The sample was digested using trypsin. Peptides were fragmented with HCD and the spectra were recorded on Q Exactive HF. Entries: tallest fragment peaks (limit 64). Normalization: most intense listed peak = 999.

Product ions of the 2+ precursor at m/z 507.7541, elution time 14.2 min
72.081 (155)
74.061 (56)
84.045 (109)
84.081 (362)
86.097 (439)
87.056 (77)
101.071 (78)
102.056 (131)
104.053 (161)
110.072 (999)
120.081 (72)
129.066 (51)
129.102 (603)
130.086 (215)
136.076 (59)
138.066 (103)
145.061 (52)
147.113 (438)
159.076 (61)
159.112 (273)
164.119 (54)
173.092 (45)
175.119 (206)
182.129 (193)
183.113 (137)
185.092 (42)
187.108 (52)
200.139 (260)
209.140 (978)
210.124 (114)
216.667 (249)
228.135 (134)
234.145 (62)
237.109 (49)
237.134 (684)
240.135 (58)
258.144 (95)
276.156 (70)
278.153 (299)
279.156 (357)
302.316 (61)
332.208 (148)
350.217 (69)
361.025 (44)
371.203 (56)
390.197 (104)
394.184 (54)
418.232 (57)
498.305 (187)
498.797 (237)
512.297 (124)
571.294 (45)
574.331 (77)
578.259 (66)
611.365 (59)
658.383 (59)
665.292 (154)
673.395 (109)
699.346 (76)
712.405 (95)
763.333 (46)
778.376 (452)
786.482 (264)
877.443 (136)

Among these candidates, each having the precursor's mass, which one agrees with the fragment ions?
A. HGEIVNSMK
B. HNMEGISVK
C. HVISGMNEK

HVISGMNEK, choice C. Ion types: b and y; matched: 3 for A, 2 for B and 9 for C.

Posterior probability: 99%
What each peak is: {"72.081": "V immonium", "84.045": "E-H2O immonium", "84.081": "K-NH3 immonium", "86.097": "L/I immonium", "87.056": "N immonium", "102.056": "E immonium", "104.053": "M immonium", "110.072": "H immonium", "129.102": "y1-H2O", "130.086": "y1-NH3", "145.061": "internal SG", "147.113": "y1", "209.140": "a2", "210.124": "b4-H2O 2+", "237.134": "b2", "258.144": "y2-H2O", "276.156": "y2", "332.208": "b3-H2O", "350.217": "b3", "390.197": "y3", "578.259": "y5", "665.292": "y6", "778.376": "y7", "877.443": "y8"}
Likely also present: QVIVRPSSK [z=2] - b2 228.135, y2 234.145, y4 418.232, y5 574.331, y6 673.395, y7 786.482